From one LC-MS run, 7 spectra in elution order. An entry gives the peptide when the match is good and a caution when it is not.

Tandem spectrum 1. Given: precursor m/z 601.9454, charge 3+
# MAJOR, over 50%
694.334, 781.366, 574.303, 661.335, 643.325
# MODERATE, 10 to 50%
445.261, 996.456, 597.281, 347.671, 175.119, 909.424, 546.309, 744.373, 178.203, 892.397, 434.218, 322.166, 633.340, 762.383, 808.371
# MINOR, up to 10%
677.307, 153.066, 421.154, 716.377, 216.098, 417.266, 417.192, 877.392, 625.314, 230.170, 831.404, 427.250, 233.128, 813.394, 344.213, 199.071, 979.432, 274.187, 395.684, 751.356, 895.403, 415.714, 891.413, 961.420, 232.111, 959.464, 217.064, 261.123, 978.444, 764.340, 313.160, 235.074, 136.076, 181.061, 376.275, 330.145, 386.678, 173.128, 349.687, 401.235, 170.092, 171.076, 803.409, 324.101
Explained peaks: {"y1": 175.119, "y2": 274.187, "y3": 434.218, "y4": 597.281, "y5": 694.334, "y5 2+": 347.671, "y6": 781.366, "y7": 909.424, "y8": 996.456, "b2": 344.213, "b3": 445.261, "b4": 574.303, "b5": 661.335, "b6": 808.371, "b7": 895.403, "y3-NH3": 417.192, "y5-NH3": 677.307, "y6-NH3": 764.340, "y7-H2O": 891.413, "y7-NH3": 892.397, "y8-H2O": 978.444, "y8-NH3": 979.432, "b3-H2O": 427.250, "b5-H2O": 643.325, "b6-CH4SO": 744.373, "b7-CH4SO": 831.404, "b7-H2O": 877.392, "b8-CH4SO": 959.464, "a3": 417.266, "a4": 546.309, "a5": 633.340, "internal SQ": 216.098, "internal SM[+15.9949]-H2O": 217.064, "internal PY-CO": 233.128, "internal SM[+15.9949]": 235.074, "internal PY": 261.123, "internal YC[+57.0215]": 324.101, "internal PYC[+57.0215]": 421.154, "Y immonium": 136.076, "whole tag": 230.170}
Rank 1: [+229.1629]-GGTESM[+15.9949]SQSPYC[+57.0215]VR
Probability correct: 99%
Other candidates: none
Organism: Mus musculus

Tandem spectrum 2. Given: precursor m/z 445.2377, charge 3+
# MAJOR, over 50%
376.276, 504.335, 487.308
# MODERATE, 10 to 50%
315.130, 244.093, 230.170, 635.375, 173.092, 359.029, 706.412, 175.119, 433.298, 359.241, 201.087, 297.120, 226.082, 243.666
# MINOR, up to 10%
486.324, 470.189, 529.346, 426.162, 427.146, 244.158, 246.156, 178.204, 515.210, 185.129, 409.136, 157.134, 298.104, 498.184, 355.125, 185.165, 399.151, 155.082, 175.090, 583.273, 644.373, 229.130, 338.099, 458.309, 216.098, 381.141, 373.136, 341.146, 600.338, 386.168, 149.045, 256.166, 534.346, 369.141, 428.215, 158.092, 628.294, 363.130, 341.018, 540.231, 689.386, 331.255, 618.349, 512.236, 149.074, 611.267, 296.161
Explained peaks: {"y1": 376.276, "y2": 504.335, "y3": 635.375, "y4": 706.412, "b2": 201.087, "b3": 315.130, "b5": 515.210, "b6": 628.294, "y2-H2O": 486.324, "y2-NH3": 487.308, "y2-NH3 2+": 244.158, "y3-NH3": 618.349, "y4-NH3": 689.386, "b3-H2O": 297.120, "b3-NH3": 298.104, "b4-H2O": 426.162, "b4-NH3": 427.146, "b5-NH3": 498.184, "b6-NH3": 611.267, "a2": 173.092, "internal AL-CO": 157.134, "internal AL": 185.129, "internal EN-CO": 216.098, "internal EN-H2O": 226.082, "internal EN": 244.093, "internal ALA": 256.166, "internal ENE-H2O": 355.125, "internal ENE": 373.136, "internal NEAL": 428.215, "whole tag": 230.170}
Rank 1: AENEALAMQK[+229.1629]
Probability correct: 99%
Other candidates: none
Organism: Mus musculus

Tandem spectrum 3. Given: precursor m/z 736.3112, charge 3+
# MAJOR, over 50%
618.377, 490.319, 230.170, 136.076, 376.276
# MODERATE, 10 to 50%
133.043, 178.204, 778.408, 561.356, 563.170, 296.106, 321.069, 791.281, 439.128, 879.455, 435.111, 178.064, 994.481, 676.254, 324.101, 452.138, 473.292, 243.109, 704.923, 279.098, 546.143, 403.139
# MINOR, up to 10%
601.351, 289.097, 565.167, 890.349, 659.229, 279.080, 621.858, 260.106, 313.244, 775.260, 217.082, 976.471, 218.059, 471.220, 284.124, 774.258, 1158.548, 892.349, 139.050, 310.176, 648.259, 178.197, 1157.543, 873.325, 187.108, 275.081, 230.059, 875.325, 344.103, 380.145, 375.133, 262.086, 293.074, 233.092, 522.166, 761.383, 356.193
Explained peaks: {"y1": 376.276, "y2": 490.319, "y3": 561.356, "y4": 618.377, "y5": 778.408, "y6": 879.455, "y7": 994.481, "y8": 1157.543, "b2": 321.069, "b3": 435.111, "b4": 563.170, "b5": 676.254, "b6": 791.281, "b7": 890.349, "y2-NH3": 473.292, "y4-NH3": 601.351, "y5-NH3": 761.383, "y7-H2O": 976.471, "b4-NH3": 546.143, "b5-NH3": 659.229, "b6-NH3": 774.258, "b7-NH3": 873.325, "a1": 133.043, "a2": 293.074, "a5": 648.259, "internal DT": 217.082, "internal C[+57.0215]G": 218.059, "internal NQ": 243.109, "internal VC[+57.0215]": 260.106, "internal TC[+57.0215]": 262.086, "internal C[+57.0215]N": 275.081, "internal YD": 279.098, "internal C[+57.0215]GA": 289.097, "internal C[+57.0215]Y-CO": 296.106, "internal C[+57.0215]Y": 324.101, "internal NQL": 356.193, "internal DVC[+57.0215]": 375.133, "internal YDT": 380.145, "internal C[+57.0215]NQ": 403.139, "internal C[+57.0215]YD": 439.128, "internal NQLD": 471.220, "Y immonium": 136.076, "whole tag": 230.170, "y8 isotope": 1158.548}
Rank 1: C[+57.0215]C[+57.0215]NQLDVC[+57.0215]YDTC[+57.0215]GANK[+229.1629]
Probability correct: 99%
Other candidates: none
Organism: Mus musculus

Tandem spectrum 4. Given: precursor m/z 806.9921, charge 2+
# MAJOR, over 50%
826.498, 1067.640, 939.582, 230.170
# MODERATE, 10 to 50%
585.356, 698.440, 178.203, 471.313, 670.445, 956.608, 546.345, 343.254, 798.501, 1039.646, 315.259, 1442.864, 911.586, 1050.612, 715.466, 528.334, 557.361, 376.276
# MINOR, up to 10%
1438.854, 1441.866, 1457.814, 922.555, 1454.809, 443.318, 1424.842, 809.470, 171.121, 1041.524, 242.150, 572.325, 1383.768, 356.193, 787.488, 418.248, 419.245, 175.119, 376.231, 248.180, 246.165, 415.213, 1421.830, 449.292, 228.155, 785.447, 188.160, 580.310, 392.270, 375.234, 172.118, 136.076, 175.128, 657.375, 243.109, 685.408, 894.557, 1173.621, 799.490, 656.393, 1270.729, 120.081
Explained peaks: {"y1": 376.276, "y3": 546.345, "y5": 787.488, "y9": 1270.729, "b1": 343.254, "b2": 471.313, "b3": 585.356, "b4": 698.440, "b5": 826.498, "b6": 939.582, "b7": 1067.640, "y3-H2O": 528.334, "y4-H2O": 656.393, "y4-NH3": 657.375, "b5-NH3": 809.470, "b6-NH3": 922.555, "b7-NH3": 1050.612, "a1": 315.259, "a2": 443.318, "a3": 557.361, "a4": 670.445, "a5": 798.501, "a6": 911.586, "a7": 1039.646, "internal LQ": 242.150, "internal QN": 243.109, "internal QNL": 356.193, "whole tag": 230.170}
Rank 1: [+229.1629]-LQNLQLQP[+15.9949]GK[+229.1629]
Probability correct: 55%
Other candidates: none

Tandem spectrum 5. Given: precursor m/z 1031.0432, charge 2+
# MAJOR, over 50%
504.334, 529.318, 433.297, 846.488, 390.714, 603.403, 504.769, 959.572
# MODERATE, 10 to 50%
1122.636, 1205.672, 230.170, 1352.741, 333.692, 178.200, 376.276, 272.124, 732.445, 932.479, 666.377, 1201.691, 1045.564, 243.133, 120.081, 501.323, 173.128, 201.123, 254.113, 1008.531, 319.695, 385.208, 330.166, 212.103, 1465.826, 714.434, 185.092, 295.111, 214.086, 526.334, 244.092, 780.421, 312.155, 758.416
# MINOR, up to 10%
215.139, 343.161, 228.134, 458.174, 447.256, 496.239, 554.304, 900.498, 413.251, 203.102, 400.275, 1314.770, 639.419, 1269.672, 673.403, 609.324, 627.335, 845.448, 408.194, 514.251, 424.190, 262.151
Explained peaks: {"y1": 376.276, "y2": 433.297, "y3": 504.334, "y4": 603.403, "y5": 732.445, "y6": 846.488, "y7": 959.572, "y8": 1122.636, "y9": 1269.672, "b2": 203.102, "y5-H2O": 714.434, "y9-CH4SO": 1205.672, "y10-CH4SO": 1352.741, "y11-CH4SO": 1465.826, "b2-H2O": 185.092, "b3-H2O": 272.124, "b4-H2O": 385.208, "b5-H2O": 514.251, "b6-H2O": 627.335, "internal VAG": 228.134, "internal SLE-H2O": 312.155, "internal SLE": 330.166, "internal NEV": 343.161, "internal LFM[+15.9949]": 408.194, "internal M[+15.9949]YL": 424.190, "internal FM[+15.9949]Y": 458.174, "F immonium": 120.081, "whole tag": 230.170}
Rank 1: TTSLELFM[+15.9949]YLNEVAGK[+229.1629]
Probability correct: 99%
Other candidates: none
Organism: Mus musculus

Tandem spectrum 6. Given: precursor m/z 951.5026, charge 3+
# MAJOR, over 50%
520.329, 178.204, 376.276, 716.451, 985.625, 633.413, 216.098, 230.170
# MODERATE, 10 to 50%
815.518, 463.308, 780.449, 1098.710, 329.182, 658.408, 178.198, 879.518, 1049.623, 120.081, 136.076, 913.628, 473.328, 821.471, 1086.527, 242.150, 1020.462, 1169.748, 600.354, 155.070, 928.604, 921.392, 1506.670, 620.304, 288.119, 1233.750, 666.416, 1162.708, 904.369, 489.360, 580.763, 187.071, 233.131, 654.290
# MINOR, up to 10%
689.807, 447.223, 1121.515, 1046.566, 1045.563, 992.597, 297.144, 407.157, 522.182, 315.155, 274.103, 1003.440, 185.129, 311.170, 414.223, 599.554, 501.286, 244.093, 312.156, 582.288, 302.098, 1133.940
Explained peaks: {"y1": 376.276, "y2": 463.308, "y3": 520.329, "y4": 633.413, "y5": 780.449, "y6": 879.518, "y7": 992.597, "y8": 1049.623, "y9": 1162.708, "y10": 1233.750, "b2": 216.098, "b3": 329.182, "b5": 620.304, "b8": 921.392, "b9": 1020.462, "b10": 1121.515, "b15": 1506.670, "y5-CH4SO": 716.451, "y6-CH4SO": 815.518, "y7-CH4SO": 928.604, "y8-CH4SO": 985.625, "y9-CH4SO": 1098.710, "y10-CH4SO": 1169.748, "b3-H2O": 311.170, "b3-NH3": 312.156, "b8-NH3": 904.369, "b9-NH3": 1003.440, "internal LA": 185.129, "internal DA": 187.071, "internal AGL": 242.150, "internal QD": 244.093, "internal TGE": 288.119, "internal DDA": 302.098, "internal YQD": 407.157, "internal YQDD": 522.182, "Y immonium": 136.076, "whole tag": 230.170}
Rank 1: TNLYQDDAVTGEAAGLALGLVM[+15.9949]LGSK[+229.1629]
Probability correct: 99%
Other candidates: none
Organism: Mus musculus

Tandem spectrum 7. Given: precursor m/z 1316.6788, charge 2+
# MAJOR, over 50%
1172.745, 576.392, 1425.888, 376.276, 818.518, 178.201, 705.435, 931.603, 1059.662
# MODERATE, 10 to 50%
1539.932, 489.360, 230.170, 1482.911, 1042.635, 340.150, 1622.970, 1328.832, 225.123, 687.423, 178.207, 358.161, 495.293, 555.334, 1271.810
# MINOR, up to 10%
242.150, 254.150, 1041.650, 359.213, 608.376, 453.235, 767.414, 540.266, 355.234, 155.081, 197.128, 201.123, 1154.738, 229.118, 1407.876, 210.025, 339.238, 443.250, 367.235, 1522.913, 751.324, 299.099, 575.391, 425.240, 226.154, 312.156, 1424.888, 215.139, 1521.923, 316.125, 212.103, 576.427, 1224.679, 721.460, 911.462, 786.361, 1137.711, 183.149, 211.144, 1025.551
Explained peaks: {"y1": 376.276, "y2": 489.360, "y3": 576.392, "y4": 705.435, "y5": 818.518, "y6": 931.603, "y7": 1059.662, "y8": 1172.745, "y9": 1271.810, "y10": 1328.832, "y11": 1425.888, "y12": 1482.911, "y13": 1539.932, "b3": 358.161, "b7": 786.361, "y4-H2O": 687.423, "y7-H2O": 1041.650, "y7-NH3": 1042.635, "y8-H2O": 1154.738, "y11-H2O": 1407.876, "y13-H2O": 1521.923, "y13-NH3": 1522.913, "y14-CH4SO": 1622.970, "b2-H2O": 225.123, "b3-H2O": 340.150, "b4-H2O": 453.235, "b5-H2O": 540.266, "a2": 215.139, "internal GP": 155.081, "internal LS": 201.123, "internal GGP": 212.103, "internal LD": 229.118, "internal LQ": 242.150, "internal PGV": 254.150, "internal SNN": 316.125, "internal LQL": 355.234, "internal PGVL": 367.235, "internal LLES": 443.250, "internal PGVLQ": 495.293, "internal PGVLQL": 608.376, "whole tag": 230.170}
Rank 1: ELDLSNNC[+57.0215]M[+15.9949]GGPGVLQLLESLK[+229.1629]
Probability correct: 99%
Other candidates: none
Organism: Mus musculus

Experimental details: Taxon: Mus musculus. Sample details: run type: fraction series; material: liver; genotype: Hlcs floxed; time: 24 h fasted; tmt mix: eGFP-injected control and iCre-injected Hlcs liver knockout; fraction: 7. Enzyme used for proteolysis: trypsin. How were the spectra acquired? On Orbitrap Fusion Lumos, using HCD.